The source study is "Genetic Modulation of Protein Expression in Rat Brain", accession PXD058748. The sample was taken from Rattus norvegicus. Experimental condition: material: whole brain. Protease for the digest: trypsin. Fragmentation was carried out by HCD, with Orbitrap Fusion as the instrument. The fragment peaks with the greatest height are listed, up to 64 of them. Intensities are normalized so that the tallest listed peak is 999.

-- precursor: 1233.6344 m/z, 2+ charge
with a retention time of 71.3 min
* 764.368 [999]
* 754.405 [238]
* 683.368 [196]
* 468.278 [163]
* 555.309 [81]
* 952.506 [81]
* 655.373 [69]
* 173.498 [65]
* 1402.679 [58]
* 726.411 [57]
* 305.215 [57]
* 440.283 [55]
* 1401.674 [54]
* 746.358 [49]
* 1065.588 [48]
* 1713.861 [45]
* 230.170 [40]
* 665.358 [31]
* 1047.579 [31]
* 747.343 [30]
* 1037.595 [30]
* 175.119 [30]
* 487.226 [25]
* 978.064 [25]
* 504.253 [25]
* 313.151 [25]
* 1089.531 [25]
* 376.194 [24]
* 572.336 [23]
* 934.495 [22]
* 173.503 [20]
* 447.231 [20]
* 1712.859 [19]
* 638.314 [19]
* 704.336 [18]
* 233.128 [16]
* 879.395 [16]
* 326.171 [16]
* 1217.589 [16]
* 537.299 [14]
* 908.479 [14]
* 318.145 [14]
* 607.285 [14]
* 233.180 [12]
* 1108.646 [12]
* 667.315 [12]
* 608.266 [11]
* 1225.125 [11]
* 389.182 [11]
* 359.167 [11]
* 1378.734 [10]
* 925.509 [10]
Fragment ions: 175.119 -> y1, 376.194 -> y4, 447.231 -> y5, 504.253 -> y6, 667.315 -> y7, 764.368 -> y8, 879.395 -> y9, 1089.531 -> y11, 1217.589 -> y13, 1401.674 -> y15, 1712.859 -> y18, 468.278 -> b1, 555.309 -> b2, 683.368 -> b3, 754.405 -> b4, 952.506 -> b6, 1065.588 -> b7, 359.167 -> y4-NH3, 487.226 -> y6-NH3, 746.358 -> y8-H2O, 747.343 -> y8-NH3, 537.299 -> b2-H2O, 665.358 -> b3-H2O, 934.495 -> b6-H2O, 1047.579 -> b7-H2O, 440.283 -> a1, 655.373 -> a3, 726.411 -> a4, 1037.595 -> a7, 1225.125 -> prec-NH3 2+, 313.151 -> int. PSGA, 318.145 -> int. PYG, 326.171 -> int. PLD, 389.182 -> int. PYGA, 305.215 -> intact tag, 1402.679 -> y15 13C
Possible peptides:
- (+304.21)-YSQAPTLPSGAPLDPYGAGSGR (confident)
Calculated mass: 2465.2511 Da | Precursor error: +1.3 ppm | Share of listed intensity explained: 88% | Cleavages seen: 15 of 21 | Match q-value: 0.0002 | Order not fixed by the main ion series: P5-T6, P8-S9, G10-A11, P12-L13, G19-G21